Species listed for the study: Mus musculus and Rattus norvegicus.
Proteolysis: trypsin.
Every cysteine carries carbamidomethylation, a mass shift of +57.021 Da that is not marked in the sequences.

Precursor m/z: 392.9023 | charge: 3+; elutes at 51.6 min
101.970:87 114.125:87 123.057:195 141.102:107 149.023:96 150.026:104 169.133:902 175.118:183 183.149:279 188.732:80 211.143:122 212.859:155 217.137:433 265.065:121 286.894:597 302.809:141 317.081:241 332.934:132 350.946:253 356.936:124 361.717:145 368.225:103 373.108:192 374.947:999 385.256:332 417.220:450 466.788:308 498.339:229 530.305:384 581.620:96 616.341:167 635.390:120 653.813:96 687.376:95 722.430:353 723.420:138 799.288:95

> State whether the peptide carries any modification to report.
The answer is no.

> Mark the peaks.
{"y1": 175.118, "y3": 385.256, "y4": 498.339, "y5": 635.390, "y6": 722.430, "y6++": 361.717, "y8++": 466.788, "y3-NH3": 368.225, "a2": 217.137}

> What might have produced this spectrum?
LMPLSHLPLR
P(correct): 99%
Alternatives: nothing close

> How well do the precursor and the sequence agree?
+0.2 ppm, based on a calculated m/z of 392.9022.

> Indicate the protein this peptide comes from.
Transmembrane protein 178A (Tmem178a, Q9CZ16, Mus musculus), residues 59 to 68; number of other genes with the same peptide: 1.